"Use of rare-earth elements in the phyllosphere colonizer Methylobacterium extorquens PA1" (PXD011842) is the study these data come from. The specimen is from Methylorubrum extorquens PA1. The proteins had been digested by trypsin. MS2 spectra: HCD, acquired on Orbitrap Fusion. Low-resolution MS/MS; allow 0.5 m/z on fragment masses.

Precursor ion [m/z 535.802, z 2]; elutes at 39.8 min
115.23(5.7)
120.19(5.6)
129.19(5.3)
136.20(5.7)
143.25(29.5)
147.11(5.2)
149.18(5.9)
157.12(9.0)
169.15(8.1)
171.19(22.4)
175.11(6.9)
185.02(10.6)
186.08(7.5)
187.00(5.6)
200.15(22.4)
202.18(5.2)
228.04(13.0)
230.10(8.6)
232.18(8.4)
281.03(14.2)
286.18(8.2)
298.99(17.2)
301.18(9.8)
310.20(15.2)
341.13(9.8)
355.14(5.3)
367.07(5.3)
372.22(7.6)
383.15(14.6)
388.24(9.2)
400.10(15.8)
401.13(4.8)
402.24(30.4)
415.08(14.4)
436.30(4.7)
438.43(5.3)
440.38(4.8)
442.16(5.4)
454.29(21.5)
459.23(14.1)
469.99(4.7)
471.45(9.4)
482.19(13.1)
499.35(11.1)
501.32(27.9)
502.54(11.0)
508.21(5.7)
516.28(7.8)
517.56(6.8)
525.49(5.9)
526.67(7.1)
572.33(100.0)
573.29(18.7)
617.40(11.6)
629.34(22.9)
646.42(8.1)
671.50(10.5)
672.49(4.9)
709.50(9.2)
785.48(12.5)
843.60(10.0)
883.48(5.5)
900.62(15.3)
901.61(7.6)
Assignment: VADNVAVGLGR
Confidence: near certain, 99%
Mods: none | Molecular formula: C45H79N15O15 | Calculated mass: 1069.5880 Da | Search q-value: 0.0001 | Precursor neutral mass: 1069.589 Da
Fragment ions: 143.25 -> a(2), 157.12 -> y(1)-H2O, 171.19 -> b(2), 175.11 -> y(1), 232.18 -> y(2), 286.18 -> b(3), 372.22 -> a(4), 383.15 -> b(4)-NH3, 400.10 -> b(4), 401.13 -> b(4) isotope, 402.24 -> y(4), 482.19 -> b(5)-NH3, 499.35 -> b(5), 501.32 -> y(5), 572.33 -> y(6), 573.29 -> y(6) isotope, 671.50 -> y(7), 672.49 -> y(7) isotope, 709.50 -> b(8)-NH3, 785.48 -> y(8), 883.48 -> y(9)-NH3, 900.62 -> y(9), 901.61 -> y(9) isotope